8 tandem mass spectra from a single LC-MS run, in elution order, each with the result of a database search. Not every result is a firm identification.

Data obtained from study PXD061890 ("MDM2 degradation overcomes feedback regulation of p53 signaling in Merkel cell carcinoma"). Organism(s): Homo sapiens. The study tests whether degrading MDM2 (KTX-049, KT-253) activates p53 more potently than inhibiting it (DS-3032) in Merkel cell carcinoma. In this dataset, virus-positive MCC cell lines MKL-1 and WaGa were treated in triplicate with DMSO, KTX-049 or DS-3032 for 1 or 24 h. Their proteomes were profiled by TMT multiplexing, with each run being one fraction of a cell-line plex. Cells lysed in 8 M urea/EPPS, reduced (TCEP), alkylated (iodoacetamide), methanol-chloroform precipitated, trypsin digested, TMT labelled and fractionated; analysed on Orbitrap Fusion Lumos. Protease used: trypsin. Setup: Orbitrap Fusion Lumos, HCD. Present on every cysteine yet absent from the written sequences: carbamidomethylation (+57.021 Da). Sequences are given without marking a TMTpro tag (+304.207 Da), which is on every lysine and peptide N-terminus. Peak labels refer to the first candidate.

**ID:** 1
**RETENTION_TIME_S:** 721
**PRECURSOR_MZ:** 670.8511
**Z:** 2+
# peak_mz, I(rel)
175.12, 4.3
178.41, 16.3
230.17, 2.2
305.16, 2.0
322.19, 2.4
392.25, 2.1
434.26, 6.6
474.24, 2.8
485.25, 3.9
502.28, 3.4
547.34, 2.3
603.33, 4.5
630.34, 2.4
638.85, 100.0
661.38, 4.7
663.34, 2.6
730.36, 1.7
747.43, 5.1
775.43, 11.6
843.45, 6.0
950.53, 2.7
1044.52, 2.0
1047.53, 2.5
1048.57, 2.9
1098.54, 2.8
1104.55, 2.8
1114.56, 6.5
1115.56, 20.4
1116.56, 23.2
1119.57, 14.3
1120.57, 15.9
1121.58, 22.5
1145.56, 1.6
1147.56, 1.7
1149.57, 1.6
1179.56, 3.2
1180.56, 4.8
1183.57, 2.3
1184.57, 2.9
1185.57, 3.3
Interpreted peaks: 175.12 (y1) | 305.16 (y2-NH3) | 322.19 (y2) | 434.26 (b1) | 502.28 (y4-CH4SO) | 547.34 (b2) | 638.85 (p-CH4SO++) | 661.38 (b3) | 730.36 (y6-CH4SO) | 747.43 (a4) | 775.43 (b4) | 843.45 (y7-CH4SO)
Candidate: EINNPM[Oxidation]FR
Assignment confidence: 0.90
Close rivals: none
Chemical formula: C52[13C]7H94N14[15N]2O17S
Matched intensity: 46%

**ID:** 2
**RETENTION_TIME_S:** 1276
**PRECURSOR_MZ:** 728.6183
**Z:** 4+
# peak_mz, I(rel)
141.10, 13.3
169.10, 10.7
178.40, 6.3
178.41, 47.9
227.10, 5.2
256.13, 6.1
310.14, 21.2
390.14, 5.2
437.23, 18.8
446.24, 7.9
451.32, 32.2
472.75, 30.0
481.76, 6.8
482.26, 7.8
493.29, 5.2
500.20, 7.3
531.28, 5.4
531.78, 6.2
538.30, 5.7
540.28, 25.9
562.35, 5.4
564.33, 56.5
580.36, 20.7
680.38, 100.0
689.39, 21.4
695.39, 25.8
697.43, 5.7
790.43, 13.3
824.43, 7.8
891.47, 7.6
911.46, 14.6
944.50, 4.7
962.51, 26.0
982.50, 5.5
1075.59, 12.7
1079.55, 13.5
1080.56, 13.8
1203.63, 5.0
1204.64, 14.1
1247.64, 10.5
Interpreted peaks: 141.10 (internal AP-CO) | 169.10 (internal AP) | 227.10 (internal PE) | 256.13 (internal PAS) | 390.14 (internal CTQ) | 451.32 (y1) | 493.29 (b2) | 500.20 (internal PASED) | 531.28 (y7-H2O++) | 531.78 (y7-H2O++ iso1) | 540.28 (y7++) | 562.35 (y2-H2O) | 564.33 (b3) | 580.36 (y2) | 695.39 (y3) | 790.43 (b5) | 824.43 (y4) | 891.47 (b6) | 911.46 (y5) | 944.50 (b7-H2O) | 962.51 (b7) | 982.50 (y6) | 1075.59 (b8) | 1079.55 (y7) | 1080.56 (y7 iso1) | 1204.64 (b9) | 1247.64 (y9)
Candidate: STAPETAIECTQAPAPASEDEK
Assignment confidence: 0.99
Close rivals: none
Chemical formula: C110[13C]14H201N27[15N]4O46S
Matched intensity: 57%

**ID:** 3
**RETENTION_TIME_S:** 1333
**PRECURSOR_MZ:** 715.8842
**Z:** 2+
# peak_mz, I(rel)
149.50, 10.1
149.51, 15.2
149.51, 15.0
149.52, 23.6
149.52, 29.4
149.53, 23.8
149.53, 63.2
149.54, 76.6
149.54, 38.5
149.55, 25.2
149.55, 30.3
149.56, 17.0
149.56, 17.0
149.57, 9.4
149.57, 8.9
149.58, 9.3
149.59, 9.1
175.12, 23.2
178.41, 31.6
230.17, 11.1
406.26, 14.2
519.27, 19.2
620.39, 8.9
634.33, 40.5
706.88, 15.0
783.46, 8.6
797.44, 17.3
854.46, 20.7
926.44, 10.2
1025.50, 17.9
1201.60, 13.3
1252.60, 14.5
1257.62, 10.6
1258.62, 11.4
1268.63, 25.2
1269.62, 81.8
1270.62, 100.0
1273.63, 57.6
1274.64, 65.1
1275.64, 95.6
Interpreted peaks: 175.12 (y1) | 406.26 (b1) | 634.33 (y6) | 706.88 (p-H2O++) | 797.44 (b4) | 854.46 (b5) | 926.44 (y8) | 1025.50 (y9)
Candidate: TVYEGPFASR
Assignment confidence: 0.90
Close rivals: none
Chemical formula: C59[13C]7H100N14[15N]2O19
Matched intensity: 14%

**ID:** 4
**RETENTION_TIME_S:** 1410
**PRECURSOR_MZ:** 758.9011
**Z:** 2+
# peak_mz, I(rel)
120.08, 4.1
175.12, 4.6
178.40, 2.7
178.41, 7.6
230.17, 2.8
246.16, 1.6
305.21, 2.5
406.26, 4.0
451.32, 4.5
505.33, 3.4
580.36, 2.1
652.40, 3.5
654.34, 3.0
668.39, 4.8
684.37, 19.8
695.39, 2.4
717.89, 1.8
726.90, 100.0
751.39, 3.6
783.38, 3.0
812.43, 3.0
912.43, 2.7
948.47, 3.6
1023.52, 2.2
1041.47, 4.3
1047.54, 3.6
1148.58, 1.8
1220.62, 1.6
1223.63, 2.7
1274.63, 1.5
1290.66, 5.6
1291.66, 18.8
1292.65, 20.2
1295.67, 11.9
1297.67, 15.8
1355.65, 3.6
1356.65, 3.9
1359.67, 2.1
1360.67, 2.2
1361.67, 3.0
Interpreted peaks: 120.08 (imm. F) | 175.12 (y1) | 246.16 (y2) | 305.21 (intact tag) | 406.26 (b1) | 505.33 (b2) | 652.40 (b3) | 726.90 (p-CH4SO++) | 812.43 (b4) | 948.47 (y8-CH4SO) | 1023.52 (b6-CH4SO) | 1047.54 (y9-CH4SO)
Candidate: TVFCM[Oxidation]QLAAR
Assignment confidence: 0.90
Close rivals: none
Chemical formula: C59[13C]7H110N16[15N]2O18S2
Matched intensity: 46%

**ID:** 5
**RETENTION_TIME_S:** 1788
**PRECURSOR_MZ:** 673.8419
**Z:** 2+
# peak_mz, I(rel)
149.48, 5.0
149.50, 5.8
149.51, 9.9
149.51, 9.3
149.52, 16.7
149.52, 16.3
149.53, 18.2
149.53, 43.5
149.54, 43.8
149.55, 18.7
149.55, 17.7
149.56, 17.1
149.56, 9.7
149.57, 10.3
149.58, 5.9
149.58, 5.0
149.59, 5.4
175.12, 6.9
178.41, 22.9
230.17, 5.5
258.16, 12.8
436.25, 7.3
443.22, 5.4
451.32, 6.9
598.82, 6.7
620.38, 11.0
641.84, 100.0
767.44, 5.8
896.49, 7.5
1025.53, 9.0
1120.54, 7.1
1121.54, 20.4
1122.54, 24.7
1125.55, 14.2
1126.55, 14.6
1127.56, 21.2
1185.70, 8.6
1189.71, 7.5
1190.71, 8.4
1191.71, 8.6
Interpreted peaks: 175.12 (y1) | 258.16 (y2-CH4SO) | 436.25 (b1) | 620.38 (b3) | 641.84 (p-CH4SO++) | 767.44 (b4) | 896.49 (b5) | 1025.53 (b6)
Candidate: MLAFEEM[Oxidation]R
Assignment confidence: 0.90
Close rivals: none
Chemical formula: C52[13C]7H96N12[15N]2O17S2
Matched intensity: 27%

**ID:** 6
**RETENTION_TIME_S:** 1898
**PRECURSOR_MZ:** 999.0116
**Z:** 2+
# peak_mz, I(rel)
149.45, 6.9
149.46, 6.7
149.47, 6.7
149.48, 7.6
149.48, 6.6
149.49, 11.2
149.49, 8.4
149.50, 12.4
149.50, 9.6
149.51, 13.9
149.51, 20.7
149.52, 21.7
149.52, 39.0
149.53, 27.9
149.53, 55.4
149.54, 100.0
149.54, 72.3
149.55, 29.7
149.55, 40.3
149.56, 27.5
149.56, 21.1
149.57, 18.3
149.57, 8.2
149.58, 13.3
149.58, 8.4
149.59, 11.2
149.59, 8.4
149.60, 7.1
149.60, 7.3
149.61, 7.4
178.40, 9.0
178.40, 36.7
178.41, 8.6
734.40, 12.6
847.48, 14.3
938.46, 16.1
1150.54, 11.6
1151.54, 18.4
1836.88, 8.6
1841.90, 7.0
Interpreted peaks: 734.40 (b4) | 847.48 (b5) | 938.46 (y8) | 1150.54 (y10)
Candidate: TEQALPDSELAEYAR
Assignment confidence: 0.60
Close rivals: another sequence or form (confidence 0.40)

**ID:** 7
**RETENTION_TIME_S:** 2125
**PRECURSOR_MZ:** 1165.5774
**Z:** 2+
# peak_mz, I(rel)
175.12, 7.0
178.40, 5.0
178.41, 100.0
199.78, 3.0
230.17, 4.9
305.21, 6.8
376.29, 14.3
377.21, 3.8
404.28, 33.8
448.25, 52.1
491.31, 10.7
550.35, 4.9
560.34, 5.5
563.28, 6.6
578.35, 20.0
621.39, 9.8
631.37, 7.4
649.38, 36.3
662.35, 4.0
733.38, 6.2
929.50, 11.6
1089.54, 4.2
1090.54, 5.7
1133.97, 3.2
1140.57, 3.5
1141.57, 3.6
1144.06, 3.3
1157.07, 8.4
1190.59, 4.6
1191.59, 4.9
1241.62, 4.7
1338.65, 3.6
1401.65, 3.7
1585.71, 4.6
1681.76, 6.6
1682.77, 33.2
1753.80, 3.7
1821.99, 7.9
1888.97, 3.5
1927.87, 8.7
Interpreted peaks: 175.12 (y1) | 305.21 (intact tag) | 376.29 (a1) | 377.21 (y3) | 404.28 (b1) | 448.25 (y4) | 491.31 (b2) | 550.35 (a3) | 560.34 (b3-H2O) | 563.28 (y5) | 578.35 (b3) | 621.39 (a4) | 631.37 (b4-H2O) | 649.38 (b4) | 662.35 (y6) | 733.38 (y7) | 929.50 (y9) | 1089.54 (y10) | 1090.54 (y10 iso1) | 1140.57 (b8) | 1141.57 (b8 iso1) | 1157.07 (p-NH3++) | 1190.59 (y11) | 1191.59 (y11 iso1) | 1241.62 (b9) | 1401.65 (b10) | 1681.76 (y15)
Candidate: VSSAPSCFTCPVAVDATTR
Assignment confidence: 0.99
Close rivals: none
Chemical formula: C92[13C]7H161N25[15N]2O33S2
Matched intensity: 61%

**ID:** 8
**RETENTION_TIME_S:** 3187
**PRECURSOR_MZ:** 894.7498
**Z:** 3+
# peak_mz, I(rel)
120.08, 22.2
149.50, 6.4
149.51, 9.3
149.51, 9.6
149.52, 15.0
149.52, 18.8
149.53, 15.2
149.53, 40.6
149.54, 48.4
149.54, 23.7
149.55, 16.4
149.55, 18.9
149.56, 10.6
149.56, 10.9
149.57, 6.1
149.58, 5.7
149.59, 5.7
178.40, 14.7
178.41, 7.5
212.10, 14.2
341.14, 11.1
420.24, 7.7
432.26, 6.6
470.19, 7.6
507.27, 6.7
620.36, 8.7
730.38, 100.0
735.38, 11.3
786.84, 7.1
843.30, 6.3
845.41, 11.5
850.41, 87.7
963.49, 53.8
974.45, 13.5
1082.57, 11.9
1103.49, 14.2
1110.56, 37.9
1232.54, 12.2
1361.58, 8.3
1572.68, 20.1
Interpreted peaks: 120.08 (imm. F) | 212.10 (internal PN) | 341.14 (internal PNE) | 420.24 (b1) | 432.26 (y4) | 470.19 (internal PNEE) | 507.27 (b2) | 620.36 (b3) | 730.38 (y7) | 735.38 (b4) | 786.84 (y14++) | 845.41 (y8) | 850.41 (b5) | 963.49 (b6) | 974.45 (y9) | 1082.57 (a7) | 1103.49 (y10) | 1110.56 (b7) | 1232.54 (y11) | 1361.58 (y12) | 1572.68 (y14)
Candidate: DSLDDLFPNEEEEDPSNGLSR
Assignment confidence: 0.99
Close rivals: none
Chemical formula: C106[13C]7H173N27[15N]2O46
Matched intensity: 62%